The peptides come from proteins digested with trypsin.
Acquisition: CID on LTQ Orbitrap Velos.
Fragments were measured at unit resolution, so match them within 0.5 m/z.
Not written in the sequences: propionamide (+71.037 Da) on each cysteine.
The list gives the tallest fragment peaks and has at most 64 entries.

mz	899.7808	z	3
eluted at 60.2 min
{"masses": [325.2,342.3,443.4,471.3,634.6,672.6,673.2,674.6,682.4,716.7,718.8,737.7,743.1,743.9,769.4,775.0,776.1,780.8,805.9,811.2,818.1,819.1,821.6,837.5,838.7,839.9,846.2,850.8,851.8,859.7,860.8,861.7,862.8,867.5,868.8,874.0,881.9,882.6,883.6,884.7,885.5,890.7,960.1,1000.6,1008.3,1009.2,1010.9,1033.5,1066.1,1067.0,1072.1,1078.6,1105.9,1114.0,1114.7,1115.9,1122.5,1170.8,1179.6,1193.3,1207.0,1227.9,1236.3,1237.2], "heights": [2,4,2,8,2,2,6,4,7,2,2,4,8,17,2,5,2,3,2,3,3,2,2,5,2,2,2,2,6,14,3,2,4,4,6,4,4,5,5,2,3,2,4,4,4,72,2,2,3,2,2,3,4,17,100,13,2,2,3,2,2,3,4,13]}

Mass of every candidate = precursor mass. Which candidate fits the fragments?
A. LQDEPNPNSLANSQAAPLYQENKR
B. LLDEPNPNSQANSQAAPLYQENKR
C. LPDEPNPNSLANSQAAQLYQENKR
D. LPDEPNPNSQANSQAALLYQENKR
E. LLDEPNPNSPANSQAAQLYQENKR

Best fit: E
Number of matched b and y ions: 6 for A, 11 for B, 8 for C, 4 for D and 14 for E.

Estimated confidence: confident
Marked peaks: 342.3 [b3+], 471.3 [b4+], 682.4 [b6+], 743.1 [y20+++], 837.5 [y6+], 838.7 [y6+ M+1], 859.7 [y15++], 960.1 [y17++], 1078.6 [y8+], 1114.0 [y20++], 1236.3 [y22++]